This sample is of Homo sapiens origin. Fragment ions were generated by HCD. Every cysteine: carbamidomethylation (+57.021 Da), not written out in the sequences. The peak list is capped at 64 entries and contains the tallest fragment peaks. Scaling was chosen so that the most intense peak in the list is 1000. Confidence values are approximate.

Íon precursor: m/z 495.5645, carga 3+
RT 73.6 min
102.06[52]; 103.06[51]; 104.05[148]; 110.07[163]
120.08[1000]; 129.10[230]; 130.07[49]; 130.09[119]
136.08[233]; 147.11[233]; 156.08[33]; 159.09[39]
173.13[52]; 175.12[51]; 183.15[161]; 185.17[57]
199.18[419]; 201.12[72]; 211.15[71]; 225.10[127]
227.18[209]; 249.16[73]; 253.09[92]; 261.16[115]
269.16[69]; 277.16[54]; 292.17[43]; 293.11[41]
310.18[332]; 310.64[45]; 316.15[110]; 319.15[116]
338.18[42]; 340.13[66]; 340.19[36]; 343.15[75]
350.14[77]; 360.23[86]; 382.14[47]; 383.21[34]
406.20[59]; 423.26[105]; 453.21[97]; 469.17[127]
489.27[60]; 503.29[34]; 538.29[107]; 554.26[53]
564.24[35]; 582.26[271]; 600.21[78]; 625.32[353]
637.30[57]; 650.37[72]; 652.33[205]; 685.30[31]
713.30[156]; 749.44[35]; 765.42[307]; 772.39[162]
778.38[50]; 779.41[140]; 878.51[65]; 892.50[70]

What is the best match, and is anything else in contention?
1) ISHN[+0.9840]EMFSDIYK: confident

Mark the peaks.
120.08 F immonium | 625.32 y_5 | 310.18 y_2 | 582.26 b_5 | 147.11 y_1 | 136.08 Y immonium | 129.10 y_1-H2O | 110.07 H immonium | 772.39 y_6 | 713.30 b_6 | 104.05 M immonium | 225.10 internal-SH | 469.17 internal-SHN[+0.9840]E | 130.09 y_1-NH3 | 316.15 internal-SDI | 538.29 y_4 | 423.26 y_3 | 453.21 b_4 | 253.09 internal-HN[+0.9840] | 350.14 internal-FSD | 249.16 internal-IY-CO | 201.12 b_2 | 340.13 internal-SHN[+0.9840] | 277.16 internal-IY | 554.26 a_5 | 102.06 E immonium | 173.13 a_2 | 382.14 internal-HN[+0.9840]E | 292.17 y_2-H2O | 338.18 b_3 | 564.24 b_5-H2O | 685.30 a_6

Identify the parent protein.
Putative translationally-controlled tumor protein-like protein TPT1P8 (TPT1P8, Q9HAU6), residues 8 to 19.

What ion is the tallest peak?
The peak at m/z 120.08 comes from F immonium, that is, the immonium ion of phenylalanine.

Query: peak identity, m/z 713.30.
The signal at m/z 713.30 corresponds to b_6, namely the first 6 residues (ISHNEM), charge 1+.

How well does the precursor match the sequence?
Taking 495.5624 as the calculated m/z, the error equals +4.3 ppm.